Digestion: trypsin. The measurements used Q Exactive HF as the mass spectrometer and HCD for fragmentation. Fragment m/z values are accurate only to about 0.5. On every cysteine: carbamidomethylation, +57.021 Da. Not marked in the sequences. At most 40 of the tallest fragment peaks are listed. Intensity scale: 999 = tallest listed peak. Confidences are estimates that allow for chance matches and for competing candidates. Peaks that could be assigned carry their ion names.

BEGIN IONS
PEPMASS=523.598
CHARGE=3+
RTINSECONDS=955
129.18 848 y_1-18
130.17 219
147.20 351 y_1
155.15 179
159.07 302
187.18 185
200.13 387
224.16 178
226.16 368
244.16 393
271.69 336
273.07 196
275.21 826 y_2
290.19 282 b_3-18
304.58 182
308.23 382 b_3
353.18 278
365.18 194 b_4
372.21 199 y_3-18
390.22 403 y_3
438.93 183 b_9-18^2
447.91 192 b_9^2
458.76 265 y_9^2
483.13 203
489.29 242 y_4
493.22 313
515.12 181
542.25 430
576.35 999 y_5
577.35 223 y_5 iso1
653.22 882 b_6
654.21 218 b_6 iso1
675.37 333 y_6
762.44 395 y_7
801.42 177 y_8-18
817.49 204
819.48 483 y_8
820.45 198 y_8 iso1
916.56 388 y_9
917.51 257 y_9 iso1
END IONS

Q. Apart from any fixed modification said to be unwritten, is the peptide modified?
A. Negative.

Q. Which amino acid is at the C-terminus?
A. K = lysine.

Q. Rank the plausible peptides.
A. GLHGCQPGSVSVDKK
Confidence in the match: confident, 99%

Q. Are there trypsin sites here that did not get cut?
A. Cleavage was missed after K14, for a total of 1.